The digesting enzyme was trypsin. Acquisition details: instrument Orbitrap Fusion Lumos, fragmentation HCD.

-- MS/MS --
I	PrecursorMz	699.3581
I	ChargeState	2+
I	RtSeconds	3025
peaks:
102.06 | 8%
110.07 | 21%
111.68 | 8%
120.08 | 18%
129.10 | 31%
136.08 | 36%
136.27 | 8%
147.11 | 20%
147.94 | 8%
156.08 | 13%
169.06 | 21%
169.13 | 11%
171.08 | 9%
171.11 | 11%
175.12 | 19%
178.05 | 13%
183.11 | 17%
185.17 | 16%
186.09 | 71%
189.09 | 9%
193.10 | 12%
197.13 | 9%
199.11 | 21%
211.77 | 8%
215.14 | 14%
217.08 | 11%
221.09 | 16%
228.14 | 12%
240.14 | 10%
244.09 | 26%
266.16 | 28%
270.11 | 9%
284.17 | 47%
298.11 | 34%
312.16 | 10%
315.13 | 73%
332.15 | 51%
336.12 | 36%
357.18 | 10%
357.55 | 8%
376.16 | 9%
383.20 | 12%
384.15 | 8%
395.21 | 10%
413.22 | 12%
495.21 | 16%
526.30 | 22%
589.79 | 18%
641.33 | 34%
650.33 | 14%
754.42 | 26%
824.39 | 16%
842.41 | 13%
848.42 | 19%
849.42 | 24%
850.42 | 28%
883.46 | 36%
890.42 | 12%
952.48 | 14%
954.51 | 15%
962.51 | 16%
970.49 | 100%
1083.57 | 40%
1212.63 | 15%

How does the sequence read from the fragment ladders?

Precursor neutral mass is 1396.702 Da (m/z 699.3581, charge state 2+).

y ions, from the C-terminus, starting at water plus a proton (19.018):
y1 147.11: +128.09 = K
y2 284.17: +137.06 = H
y3 413.22: +129.05 = E
y4 526.30: +113.08 = L/I
y5 641.33: +115.03 = D
y6 754.42: +113.09 = L/I
y7 883.46: +129.04 = E
y8 970.49: +87.03 = S
y10 1212.63: +242.14 = a gap, perhaps E + L/I, or K + N
MH+ minus the last y ion: 185.08 = a gap, perhaps A + N, or G + Q

b series, read from the N-terminus, beginning at a proton (1.007):
b2 186.09: +185.08 = a gap, perhaps A + N, or G + Q
b3 315.13: +129.04 = E

Between the cleavages of b 315.13 and y 970.49, by the precursor mass: 113.10 = L/I

What the steps support is <185.08>ELSELDLEHK; they leave the rest open. I and L are not distinguished.

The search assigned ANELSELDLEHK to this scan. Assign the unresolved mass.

AN accounts for the 185.08 gap (calc. 185.080).
Total: 1396.683 Da calculated, 1396.702 Da from the precursor.

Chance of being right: 99%
Peak identities:
| m/z | ion |
|---|---|
| 970.49 | y8 |
| 315.13 | b3 |
| 186.09 | b2 |
| 284.17 | y2 |
| 883.46 | y7 |
| 641.33 | y5 |
| 298.11 | b3-NH3 |
| 129.10 | y1-H2O |
| 266.16 | y2-H2O |
| 754.42 | y6 |
| 244.09 | internal NE |
| 526.30 | y4 |
| 110.07 | immonium H |
| 169.06 | b2-NH3 |
| 147.11 | y1 |
| 1212.63 | y10 |
| 952.48 | y8-H2O |
| 413.22 | y3 |
| 217.08 | internal SE |
| 395.21 | y3-H2O |
| 357.18 | internal NEL |
| 189.09 | internal SE-CO |
| 102.06 | immonium E |